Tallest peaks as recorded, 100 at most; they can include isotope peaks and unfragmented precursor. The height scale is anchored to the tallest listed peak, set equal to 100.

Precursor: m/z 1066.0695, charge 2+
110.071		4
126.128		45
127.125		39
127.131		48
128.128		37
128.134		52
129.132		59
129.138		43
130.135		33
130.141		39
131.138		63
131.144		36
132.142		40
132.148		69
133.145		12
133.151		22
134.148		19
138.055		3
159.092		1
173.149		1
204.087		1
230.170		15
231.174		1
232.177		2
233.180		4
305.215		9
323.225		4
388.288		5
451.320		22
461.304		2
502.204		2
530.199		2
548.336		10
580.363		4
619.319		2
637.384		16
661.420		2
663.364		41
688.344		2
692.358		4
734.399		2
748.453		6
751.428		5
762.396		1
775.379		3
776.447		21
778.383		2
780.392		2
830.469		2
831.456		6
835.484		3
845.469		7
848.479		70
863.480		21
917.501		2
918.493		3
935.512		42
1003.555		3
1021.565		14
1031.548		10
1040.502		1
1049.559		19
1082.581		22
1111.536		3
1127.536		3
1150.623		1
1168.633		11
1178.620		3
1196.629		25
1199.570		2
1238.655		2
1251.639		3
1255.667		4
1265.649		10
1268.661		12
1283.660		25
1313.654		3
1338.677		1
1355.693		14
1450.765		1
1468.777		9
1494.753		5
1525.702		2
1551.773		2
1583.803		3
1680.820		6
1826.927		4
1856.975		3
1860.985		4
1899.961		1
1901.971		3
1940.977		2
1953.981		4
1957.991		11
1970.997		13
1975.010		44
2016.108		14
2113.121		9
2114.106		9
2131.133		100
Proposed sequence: DK[TMTpro]DISWFSPNGEK[TMTpro] (prob. 0.99)
Formula: C84[13C]14H149N19[15N]4O29
Mass error: +0.1 ppm
Explained intensity: 87%
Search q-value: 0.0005
From protein: Neural cell adhesion molecule 1 (Ncam1, P13596)
Taxon: Rattus norvegicus
Stretches of unproven order: none
Marked peaks:
451.320	y1
580.363	y2
637.384	y3
751.428	y4
848.479	y5
935.512	y6
1082.581	y7
1268.661	y8
1355.693	y9
1468.777	y10
1583.803	y11
2016.108	y12
548.336	b2
663.364	b3
776.447	b4
863.480	b5
1049.559	b6
1196.629	b7
1283.660	b8
1494.753	b10
1551.773	b11
1680.820	b12
734.399	y4-NH3
830.469	y5-H2O
831.456	y5-NH3
917.501	y6-H2O
918.493	y6-NH3
1251.639	y8-NH3
1338.677	y9-NH3
1450.765	y10-H2O
845.469	b5-H2O
1031.548	b6-H2O
1178.620	b7-H2O
1265.649	b8-H2O
748.453	a4
835.484	a5
1021.565	a6
1168.633	a7
1255.667	a8
2131.133	parent
661.420	K[TMTpro]DI internal
159.092	imm W
305.215	cleaved tag
126.128	reporter
127.125	reporter
127.131	reporter
128.128	reporter
128.134	reporter
129.132	reporter
129.138	reporter
130.135	reporter
130.141	reporter
131.138	reporter
131.144	reporter
132.142	reporter
132.148	reporter
133.145	reporter
133.151	reporter
134.148	reporter

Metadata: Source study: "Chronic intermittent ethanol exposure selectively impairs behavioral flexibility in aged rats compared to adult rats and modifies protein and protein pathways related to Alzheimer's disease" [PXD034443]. The sample was taken from Rattus norvegicus. The sample: material: hippocampus; time: young adult (8 weeks old at start); tmt mix: ethanol gavage and water gavage rats; fraction: 1. The enzyme used for digestion was trypsin. The spectra were recorded on Q Exactive HF.